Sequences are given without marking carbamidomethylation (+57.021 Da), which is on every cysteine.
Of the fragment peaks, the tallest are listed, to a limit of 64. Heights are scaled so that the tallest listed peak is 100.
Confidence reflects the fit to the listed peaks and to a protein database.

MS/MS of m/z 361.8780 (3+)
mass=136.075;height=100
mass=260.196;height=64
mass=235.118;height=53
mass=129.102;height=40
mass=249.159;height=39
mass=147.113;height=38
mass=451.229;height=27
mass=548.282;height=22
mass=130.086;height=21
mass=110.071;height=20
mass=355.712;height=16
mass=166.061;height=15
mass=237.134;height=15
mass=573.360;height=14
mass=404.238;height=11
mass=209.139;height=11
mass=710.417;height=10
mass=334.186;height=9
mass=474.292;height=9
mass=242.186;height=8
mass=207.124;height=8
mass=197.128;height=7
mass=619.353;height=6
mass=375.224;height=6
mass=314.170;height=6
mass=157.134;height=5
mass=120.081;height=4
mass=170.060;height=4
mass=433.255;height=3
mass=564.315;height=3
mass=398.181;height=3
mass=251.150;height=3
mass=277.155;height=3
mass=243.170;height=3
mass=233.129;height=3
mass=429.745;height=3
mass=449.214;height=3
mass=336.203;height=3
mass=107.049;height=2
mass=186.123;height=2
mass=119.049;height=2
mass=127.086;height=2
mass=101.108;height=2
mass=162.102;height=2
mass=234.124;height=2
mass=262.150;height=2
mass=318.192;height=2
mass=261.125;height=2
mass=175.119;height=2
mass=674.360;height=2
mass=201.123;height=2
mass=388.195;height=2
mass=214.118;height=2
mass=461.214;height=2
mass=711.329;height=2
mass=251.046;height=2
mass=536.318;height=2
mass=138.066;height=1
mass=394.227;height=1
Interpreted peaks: [(136.075, "immonium Y"), (260.196, "y2"), (235.118, "internal PH"), (129.102, "y1-H2O"), (249.159, "a2"), (147.113, "y1"), (451.229, "internal HVVD"), (548.282, "internal PHVVD"), (130.086, "y1-NH3"), (110.071, "immonium H"), (355.712, "y6++"), (237.134, "internal HV"), (573.360, "y5"), (404.238, "y7++"), (209.139, "internal HV-CO"), (710.417, "y6"), (334.186, "internal PHV"), (474.292, "y4"), (242.186, "y2-H2O"), (207.124, "internal PH-CO"), (375.224, "y3"), (314.170, "internal VVD"), (433.255, "internal PHVV"), (398.181, "internal YPH"), (277.155, "b2"), (243.170, "y2-NH3"), (233.129, "internal YP-CO"), (336.203, "internal HVV"), (101.108, "immonium K"), (261.125, "internal YP")]
Shortlist:
  LYPHVVDLK, probability 0.99
Formula: C52H82N12O13 | Monoisotopic mass: 1082.6124 Da | Cleavages seen: 7 of 8 | From protein: Cation channel sperm-associated auxiliary subunit beta (CATSPERB, Q9H7T0) | Protein positions: 175-183 | Observed mass: 1082.612 Da | Order not shown by the fragments: L1-Y2

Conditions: Species of origin: Homo sapiens. Sample details: material: ejaculated spermatozoa. The digest was prepared with trypsin. Method used for fragmentation: HCD.